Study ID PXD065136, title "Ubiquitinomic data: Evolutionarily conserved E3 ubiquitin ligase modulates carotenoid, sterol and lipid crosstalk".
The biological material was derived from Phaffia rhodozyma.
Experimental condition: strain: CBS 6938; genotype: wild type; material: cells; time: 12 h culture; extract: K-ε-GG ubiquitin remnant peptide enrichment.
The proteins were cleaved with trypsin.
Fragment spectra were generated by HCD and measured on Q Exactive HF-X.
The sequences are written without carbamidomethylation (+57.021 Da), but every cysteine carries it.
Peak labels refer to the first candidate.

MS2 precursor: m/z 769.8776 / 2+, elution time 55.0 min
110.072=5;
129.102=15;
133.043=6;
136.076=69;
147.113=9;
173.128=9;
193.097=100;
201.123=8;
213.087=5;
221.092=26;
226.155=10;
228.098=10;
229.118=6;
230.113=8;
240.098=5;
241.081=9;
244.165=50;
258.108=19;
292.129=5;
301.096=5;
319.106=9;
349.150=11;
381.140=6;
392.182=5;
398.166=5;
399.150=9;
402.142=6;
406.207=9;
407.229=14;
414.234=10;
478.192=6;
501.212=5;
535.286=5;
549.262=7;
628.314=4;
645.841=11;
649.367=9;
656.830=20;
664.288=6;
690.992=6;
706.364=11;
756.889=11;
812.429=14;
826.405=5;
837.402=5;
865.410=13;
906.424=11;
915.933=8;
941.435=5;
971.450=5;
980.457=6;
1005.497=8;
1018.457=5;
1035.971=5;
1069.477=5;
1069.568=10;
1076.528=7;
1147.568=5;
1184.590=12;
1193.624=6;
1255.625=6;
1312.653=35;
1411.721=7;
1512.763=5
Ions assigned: y5 at 549.262, y6 at 664.288, y7 at 906.424, y8 at 1005.497, y9 at 1076.528, y10 at 1147.568, b2 at 229.118, b3 at 392.182, a2 at 201.123, Imm-Y at 136.076
Top candidate: DLYAAVK[GG]DGSETR - confident, 99%
Modifications: a diglycine remnant of ubiquitin on K7 | Chemical formula: C64H103N19O25 | Neutral mass: 1537.741 Da | Order not shown by the fragments: D1-L2, G9-R13
Likely interfering peptide: GYQETGCTVGADGSLYNKYPK, charge 3, m/z 770.02; its peaks: y1 at 147.113, b2 at 221.092, y2 at 244.165, b3 at 349.150, y3 at 407.229, b4 at 478.192, y5 at 649.367, y6 at 812.429, y9 at 1069.568, y10 at 1184.590, y11 at 1255.625, y12 at 1312.653, y13 at 1411.721, y14 at 1512.763